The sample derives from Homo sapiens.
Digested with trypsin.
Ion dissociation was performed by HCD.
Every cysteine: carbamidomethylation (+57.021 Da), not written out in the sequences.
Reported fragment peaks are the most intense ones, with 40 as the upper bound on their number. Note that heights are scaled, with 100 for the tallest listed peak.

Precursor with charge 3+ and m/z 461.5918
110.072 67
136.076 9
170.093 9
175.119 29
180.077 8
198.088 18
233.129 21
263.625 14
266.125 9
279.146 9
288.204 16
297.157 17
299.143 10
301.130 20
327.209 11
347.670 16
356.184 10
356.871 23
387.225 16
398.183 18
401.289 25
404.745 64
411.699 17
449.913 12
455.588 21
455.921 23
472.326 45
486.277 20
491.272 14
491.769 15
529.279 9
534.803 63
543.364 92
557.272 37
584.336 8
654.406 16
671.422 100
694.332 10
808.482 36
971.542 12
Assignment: QSVPYHQAALLR, 99%
Mass error: +5.0 ppm
Intensity explained: 82%
Bonds covered: 10 of 11
Species: Homo sapiens
Observed mass: 1381.754 Da
Residues the ladder does not order: Q1-S2
Ions assigned: y6 671.422 | y5 543.364 | immonium H 110.072 | y7²⁺ 404.745 | y9²⁺ 534.803 | y4 472.326 | b5-H2O 557.272 | y7 808.482 | y1 175.119 | y3 401.289 | precursor-H2O³⁺ M+1 455.921 | y9³⁺ 356.871 | precursor-H2O³⁺ 455.588 | y8²⁺ 486.277 | YH internal 301.130 | PYH internal 398.183 | b2-H2O 198.088 | b3-H2O 297.157 | b7-H2O²⁺ 411.699 | b6-H2O²⁺ 347.670 | y2 288.204 | y8 971.542 | b6-H2O 694.332 | immonium Y 136.076 | HQ internal 266.125 | y10²⁺ 584.336